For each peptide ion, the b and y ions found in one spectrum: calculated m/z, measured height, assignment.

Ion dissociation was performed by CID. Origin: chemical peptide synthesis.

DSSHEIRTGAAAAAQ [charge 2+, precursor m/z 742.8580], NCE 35
```
218.114		2 = y2
289.151		3 = y3
360.188		4 = y4
408.720		1 = y9++
413.196		4 = b7++
427.157		4 = b4
431.225		2 = y5
502.262		2 = y6
527.749		6 = b10++
529.783		2 = y11++
556.200		67 = b5
559.283		6 = y7
563.268		9 = b11++
598.786		48 = b12++
634.305		100 = b13++
641.829		5 = y13++
660.331		9 = y8
669.284		97 = b6
685.345		87 = y14++
816.432		14 = y9
825.385		6 = b7
926.433		4 = b8
929.516		16 = y10
983.454		3 = b9
1054.491		8 = b10
1058.559		10 = y11
1125.528		12 = b11
1195.618		1 = y12
1196.565		16 = b12
1267.603		11 = b13
1338.640		14 = b14
```

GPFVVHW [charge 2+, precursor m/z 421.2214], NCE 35
```
155.081		32 = b2
205.097		24 = y1
302.150		44 = b3
319.176		5 = b6++
342.156		31 = y2
344.184		45 = y5++
392.711		20 = y6++
401.218		43 = b4
441.224		92 = y3
500.287		14 = b5
540.293		82 = y4
637.346		27 = b6
687.361		100 = y5
```

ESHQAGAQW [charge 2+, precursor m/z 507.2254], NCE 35
```
205.097		58 = y1
333.156		19 = y2
341.151		3 = b7++
354.141		3 = b3
404.193		3 = y3
405.180		17 = b8++
442.704		6 = y8++
461.214		8 = y4
482.199		6 = b4
532.251		3 = y5
553.237		11 = b5
610.258		6 = b6
681.295		31 = b7
809.354		100 = b8
```

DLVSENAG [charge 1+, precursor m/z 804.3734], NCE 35
```
328.187		2 = b3
390.162		2 = y4
415.219		1 = b4
477.194		12 = y5
544.261		8 = b5
576.262		7 = y6
658.304		18 = b6
689.346		2 = y7
729.341		100 = b7
```

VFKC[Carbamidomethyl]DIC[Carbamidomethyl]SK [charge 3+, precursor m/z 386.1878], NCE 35
```
234.145		1 = y2
247.144		5 = b2
325.652		4 = b5++
375.239		2 = b3
394.175		12 = y3
455.710		59 = y7++
505.725		1 = b8++
507.260		4 = y4
529.244		100 = y8++
650.297		3 = b5
782.317		5 = y6
```